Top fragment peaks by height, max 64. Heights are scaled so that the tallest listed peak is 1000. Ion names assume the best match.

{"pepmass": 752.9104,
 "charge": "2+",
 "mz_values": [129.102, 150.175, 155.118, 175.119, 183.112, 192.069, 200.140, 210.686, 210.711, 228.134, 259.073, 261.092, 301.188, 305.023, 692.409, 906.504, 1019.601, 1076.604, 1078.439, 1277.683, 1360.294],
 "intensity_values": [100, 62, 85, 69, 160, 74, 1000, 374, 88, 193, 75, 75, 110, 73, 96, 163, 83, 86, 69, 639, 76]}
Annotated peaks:
175.119,y1
692.409,y5
906.504,y7
1076.604,y9
1277.683,y11
228.134,b2
200.140,a2
Best candidate: NISNGLE[+14.0157]AIQYLR 0.85
Modifications: methylation on E7
Theoretical neutral mass: 1503.8045 Da
Precursor mass error: +1.1 ppm
Bonds covered: 5 of 12
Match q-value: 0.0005
Observed mass: 1503.806 Da
Stretches of unproven order: N1-I2, S3-N4, G5-L6, E7-A8, I9-L12

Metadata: This one is from Bacillus subtilis subsp. subtilis str. 168. Recorded for this sample: strain: 168. Peptides were produced with trypsin as the protease. The mass spectrometer used for acquisition was Q Exactive.